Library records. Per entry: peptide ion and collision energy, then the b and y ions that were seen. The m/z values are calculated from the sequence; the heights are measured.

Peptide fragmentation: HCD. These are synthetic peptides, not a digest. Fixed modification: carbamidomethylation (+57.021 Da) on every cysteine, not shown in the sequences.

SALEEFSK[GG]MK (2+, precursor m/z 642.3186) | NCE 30
147.11 → 22.0 = y(1)
159.08 → 31.0 = b(2)
272.16 → 34.0 = b(3)
278.15 → 13.0 = y(2)
401.20 → 15.0 = b(4)
506.74 → 3.0 = y(7)(2+)
520.29 → 18.0 = y(3)
530.25 → 5.0 = b(5)
563.28 → 22.0 = y(8)(2+)
607.32 → 47.0 = y(4)
754.39 → 72.0 = y(5)
883.43 → 100.0 = y(6)
1012.48 → 97.0 = y(7)
1125.56 → 24.0 = y(8)

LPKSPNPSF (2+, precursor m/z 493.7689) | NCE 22
166.09 → 9.0 = y(1)
211.14 → 6.0 = b(2)
253.12 → 2.0 = y(2)
319.19 → 1.0 = b(6)(2+)
339.24 → 3.0 = b(3)
350.17 → 31.0 = y(3)
367.71 → 15.0 = b(7)(2+)
411.23 → 64.0 = b(8)(2+)
426.27 → 3.0 = b(4)
437.23 → 100.0 = y(8)(2+)
561.27 → 2.0 = y(5)
637.37 → 32.0 = b(6)
648.30 → 3.0 = y(6)
776.39 → 17.0 = y(7)
821.45 → 7.0 = b(8)
873.45 → 21.0 = y(8)

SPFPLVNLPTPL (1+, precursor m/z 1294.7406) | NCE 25
229.15 → 7.0 = y(2)
332.16 → 3.0 = b(3)
427.26 → 13.0 = y(4)
429.21 → 2.0 = b(4)
540.34 → 7.0 = y(5)
542.30 → 7.0 = b(5)
641.37 → 26.0 = b(6)
654.38 → 4.0 = y(6)
753.45 → 4.0 = y(7)
755.41 → 19.0 = b(7)
868.49 → 100.0 = b(8)
963.59 → 23.0 = y(9)
965.55 → 4.0 = b(9)
1066.59 → 25.0 = b(10)
1110.66 → 7.0 = y(10)
1207.71 → 2.0 = y(11)

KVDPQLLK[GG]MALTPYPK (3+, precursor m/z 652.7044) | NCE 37
147.11 → 16.0 = y(1)
228.17 → 3.0 = b(2)
244.17 → 100.0 = y(2)
343.20 → 24.0 = b(3)
407.23 → 12.0 = y(3)
504.28 → 54.0 = y(4)
568.31 → 21.0 = b(5)
581.82 → 3.0 = y(9)(2+)
584.33 → 1.0 = b(9)(2+)
605.33 → 23.0 = y(5)
681.39 → 23.0 = b(6)
718.41 → 14.0 = y(6)
789.45 → 31.0 = y(7)
794.48 → 23.0 = b(7)
920.49 → 33.0 = y(8)
1036.61 → 4.0 = b(8)
1162.63 → 9.0 = y(9)
1275.71 → 3.0 = y(10)
1388.80 → 2.0 = y(11)